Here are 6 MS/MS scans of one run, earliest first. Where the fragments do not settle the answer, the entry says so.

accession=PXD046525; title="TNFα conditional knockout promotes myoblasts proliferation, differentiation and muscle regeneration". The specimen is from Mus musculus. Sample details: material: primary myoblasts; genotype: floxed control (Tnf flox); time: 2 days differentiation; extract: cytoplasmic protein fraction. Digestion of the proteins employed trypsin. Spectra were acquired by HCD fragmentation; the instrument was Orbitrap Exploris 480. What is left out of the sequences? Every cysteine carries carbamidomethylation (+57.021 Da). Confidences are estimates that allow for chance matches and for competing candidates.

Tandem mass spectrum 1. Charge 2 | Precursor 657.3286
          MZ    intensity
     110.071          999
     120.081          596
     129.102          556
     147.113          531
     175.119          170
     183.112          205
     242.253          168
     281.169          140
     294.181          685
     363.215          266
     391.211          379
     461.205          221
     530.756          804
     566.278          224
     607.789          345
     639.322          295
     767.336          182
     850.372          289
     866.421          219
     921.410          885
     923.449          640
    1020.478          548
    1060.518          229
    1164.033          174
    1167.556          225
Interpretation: (+26.02)-VGAHGSEEGAVFK
Confidence: 55%
Other candidates: something else, probability 45%
Peak labels:
110.071  immonium H
921.410  b10
530.756  y10^2
294.181  y2
923.449  y9
120.081  immonium F
129.102  y1-H2O
1020.478  b11
147.113  y1
391.211  b4
850.372  b9
363.215  a4
1060.518  y10
1167.556  b12
566.278  y11^2
461.205  b10^2
866.421  y8
183.112  b2

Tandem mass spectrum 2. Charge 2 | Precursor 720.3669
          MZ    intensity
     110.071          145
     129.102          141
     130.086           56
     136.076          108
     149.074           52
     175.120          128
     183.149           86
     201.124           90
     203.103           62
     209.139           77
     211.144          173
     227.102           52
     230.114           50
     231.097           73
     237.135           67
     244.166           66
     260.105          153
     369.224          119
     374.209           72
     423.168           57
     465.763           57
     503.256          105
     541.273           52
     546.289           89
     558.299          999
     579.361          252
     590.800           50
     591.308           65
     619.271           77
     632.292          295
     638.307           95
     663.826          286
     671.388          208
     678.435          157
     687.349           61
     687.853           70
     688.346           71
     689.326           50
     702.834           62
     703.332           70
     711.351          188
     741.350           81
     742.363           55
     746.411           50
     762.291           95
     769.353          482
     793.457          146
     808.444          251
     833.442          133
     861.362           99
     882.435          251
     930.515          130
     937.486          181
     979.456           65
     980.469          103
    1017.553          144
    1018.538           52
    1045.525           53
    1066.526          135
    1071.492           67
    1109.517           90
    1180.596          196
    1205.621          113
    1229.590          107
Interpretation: MQYSHDVPLPPR
Confidence: 90%
Monoisotopic mass: 1438.7027 Da; Protein: Protein YIF1A (Yif1a, Q91XB7); Order not fixed by the main ion series: M1-Q2, P8-L9
Peak labels:
579.361  y5
1180.596  y10
711.351  precursor-H2O^2
678.435  y6
260.105  b2
793.457  y7
110.071  immonium H
1017.553  y9
930.515  y8
175.120  y1
369.224  y3
136.076  immonium Y
861.362  b7
762.291  b6
1071.492  b9
465.763  y8^2
423.168  b3
590.800  y10^2

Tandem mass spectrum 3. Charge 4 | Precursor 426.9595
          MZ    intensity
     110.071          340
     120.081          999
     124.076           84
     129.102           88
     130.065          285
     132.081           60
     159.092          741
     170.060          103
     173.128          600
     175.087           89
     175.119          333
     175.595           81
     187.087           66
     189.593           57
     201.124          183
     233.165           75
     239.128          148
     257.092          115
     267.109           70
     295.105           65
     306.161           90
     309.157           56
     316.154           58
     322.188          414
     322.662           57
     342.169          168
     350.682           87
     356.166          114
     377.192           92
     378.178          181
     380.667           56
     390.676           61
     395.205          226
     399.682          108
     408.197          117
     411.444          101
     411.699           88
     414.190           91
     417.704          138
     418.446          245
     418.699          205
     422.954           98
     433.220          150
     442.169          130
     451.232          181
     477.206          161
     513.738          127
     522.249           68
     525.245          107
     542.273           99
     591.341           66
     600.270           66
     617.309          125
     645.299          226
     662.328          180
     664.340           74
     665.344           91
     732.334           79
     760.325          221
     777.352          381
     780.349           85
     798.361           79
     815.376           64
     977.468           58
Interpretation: KEHFWSIDQT(-18.01)EFR
Confidence: 85%
Other candidates: something else, probability 15%
Monoisotopic mass: 1703.8056 Da; Protein: Myoferlin (Myof, Q69ZN7); Order not fixed by the main ion series: K1-H3, Q9-T10
Peak labels:
120.081  immonium F
159.092  immonium W
173.128  int(SI-CO)
322.188  y2
777.352  y6
110.071  immonium H
175.119  y1
645.299  y5-NH3
395.205  b3
760.325  y6-NH3
201.124  int(SI)
378.178  b3-NH3
451.232  y3
662.328  y5
433.220  y3-H2O
513.738  b8-NH3^2
408.197  b6^2
356.166  b5-NH3^2
399.682  b6-NH3^2
525.245  b4-NH3
542.273  b4
377.192  b3-H2O
780.349  y12-NH3^2
798.361  b6-NH3
267.109  int(EH)
522.249  b8^2
815.376  b6
977.468  y8
316.154  int(SID)
189.593  b3-NH3^2
322.662  y5-H2O^2
380.667  y6-NH3^2

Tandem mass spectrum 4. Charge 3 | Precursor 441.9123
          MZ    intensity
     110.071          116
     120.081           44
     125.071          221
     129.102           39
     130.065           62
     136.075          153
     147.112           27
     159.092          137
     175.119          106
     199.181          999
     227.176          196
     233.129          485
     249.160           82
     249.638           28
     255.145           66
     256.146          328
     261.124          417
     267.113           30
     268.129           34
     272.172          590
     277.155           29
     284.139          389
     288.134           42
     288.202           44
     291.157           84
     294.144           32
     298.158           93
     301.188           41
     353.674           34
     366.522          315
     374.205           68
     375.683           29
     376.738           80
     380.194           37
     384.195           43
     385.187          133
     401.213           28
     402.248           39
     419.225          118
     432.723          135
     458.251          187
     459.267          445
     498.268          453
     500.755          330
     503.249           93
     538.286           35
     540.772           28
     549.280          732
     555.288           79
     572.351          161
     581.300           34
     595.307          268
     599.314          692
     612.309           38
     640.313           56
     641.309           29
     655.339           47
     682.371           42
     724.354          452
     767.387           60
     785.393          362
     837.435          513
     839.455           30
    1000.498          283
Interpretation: LIPYIEHWPR
Confidence: 99%
Monoisotopic mass: 1322.7135 Da; Protein: Ubiquinone biosynthesis protein COQ9, mitochondrial (Coq9, Q8K1Z0); Cleavage: one end was not made by the enzyme; Order not fixed by the main ion series: none
Peak labels:
199.181  a2
549.280  y8^2
272.172  y2
837.435  y6
233.129  int(PY-CO)
724.354  y5
261.124  int(PY)
284.139  int(WP)
500.755  y7^2
256.146  int(WP-CO)
366.522  y8^3
1000.498  y7
595.307  y4
227.176  b2
458.251  y3
136.075  immonium Y
159.092  immonium W
419.225  y6^2
110.071  immonium H
175.119  y1
298.158  y4^2
503.249  int(PYIE)
249.160  int(YI-CO)
374.205  int(IPY)
255.145  y2-NH3
640.313  int(PYIEH)
380.194  int(IEH)
353.674  y5-H2O^2
277.155  int(YI)
540.772  y8-NH3^2

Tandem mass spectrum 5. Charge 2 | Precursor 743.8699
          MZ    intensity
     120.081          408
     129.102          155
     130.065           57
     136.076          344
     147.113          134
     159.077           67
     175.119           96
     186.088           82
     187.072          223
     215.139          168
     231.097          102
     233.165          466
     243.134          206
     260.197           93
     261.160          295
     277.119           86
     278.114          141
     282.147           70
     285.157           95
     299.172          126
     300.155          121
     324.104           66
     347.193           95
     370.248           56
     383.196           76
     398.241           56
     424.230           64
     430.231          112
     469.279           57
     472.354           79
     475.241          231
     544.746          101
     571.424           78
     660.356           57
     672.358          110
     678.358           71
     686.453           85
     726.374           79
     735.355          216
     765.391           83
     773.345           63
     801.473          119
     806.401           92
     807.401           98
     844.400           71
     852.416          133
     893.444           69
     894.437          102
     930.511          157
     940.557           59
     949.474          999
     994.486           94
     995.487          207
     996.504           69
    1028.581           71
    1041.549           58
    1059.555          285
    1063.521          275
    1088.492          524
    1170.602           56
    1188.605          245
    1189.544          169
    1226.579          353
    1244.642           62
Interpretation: FIYNPSSGEFLGR
Confidence: 99%
Monoisotopic mass: 1485.7252 Da; Protein: Sodium/potassium-transporting ATPase subunit beta-3 (Atp1b3, P97370); Cleavage: one end was not made by the enzyme; Order not fixed by the main ion series: F1-I2, G8-G12
Peak labels:
949.474  y9
233.165  a2
120.081  immonium F
1226.579  y11
136.076  immonium Y
261.160  b2
1063.521  y10
475.241  y9^2
187.072  int(GE)
735.355  precursor-NH3^2
278.114  int(YN)
852.416  y8
175.119  y1
277.119  int(EF)
765.391  y7
383.196  y7^2
678.358  y6
159.077  int(GE-CO)

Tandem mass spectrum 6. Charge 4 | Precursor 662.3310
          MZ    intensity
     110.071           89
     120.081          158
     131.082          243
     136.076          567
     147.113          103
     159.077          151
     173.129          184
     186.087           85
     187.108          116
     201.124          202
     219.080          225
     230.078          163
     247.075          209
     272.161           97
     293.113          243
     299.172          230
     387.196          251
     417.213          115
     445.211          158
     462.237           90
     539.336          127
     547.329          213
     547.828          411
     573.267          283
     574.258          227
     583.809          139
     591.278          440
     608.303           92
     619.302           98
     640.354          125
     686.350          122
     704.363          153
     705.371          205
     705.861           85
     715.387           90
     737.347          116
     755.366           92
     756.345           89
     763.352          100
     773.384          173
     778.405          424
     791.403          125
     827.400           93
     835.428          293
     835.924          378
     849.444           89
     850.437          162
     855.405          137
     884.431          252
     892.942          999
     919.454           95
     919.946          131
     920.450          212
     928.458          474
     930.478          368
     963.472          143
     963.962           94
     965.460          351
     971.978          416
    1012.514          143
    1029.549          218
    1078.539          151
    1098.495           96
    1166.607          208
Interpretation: QGLYELSAN(+0.98)NFELHVSQGNHFIK
Confidence: 55%
Other candidates: QGLYELSANN(+0.98)FELHVSQGNHFIK, probability 45%
The site of the modification is ambiguous.
Protein: Thioredoxin domain-containing protein 5 (Txndc5, Q91W90)
Peak labels, assuming the first:
892.942  y15^2
136.076  immonium Y
928.458  y16^2
591.278  b5
778.405  y13^2
971.978  y17^2
835.924  y14^2 M+1
930.478  y8
835.428  y14^2
573.267  b5-H2O
884.431  y15-NH3^2
293.113  int(YE)
131.082  int(SA-CO)
299.172  b3
574.258  b5-NH3
1029.549  y9
920.450  y16-NH3^2 M+1
1166.607  y10
201.124  int(LS)
173.129  int(LS-CO)
773.384  b7-H2O
230.078  int(N(+0.98)N)
445.211  b4-NH3
120.081  immonium F
704.363  b6
159.077  int(SA)
1012.514  y9-NH3
963.472  y17-NH3^2
583.809  y10^2
919.946  y16-NH3^2
640.354  y11^2
791.403  b7
686.350  b6-H2O
187.108  int(VS)
147.113  y1
619.302  y16^3
272.161  int(LSA)
919.454  y16-H2O^2
462.237  b4
715.387  y6
110.071  immonium H
186.087  b2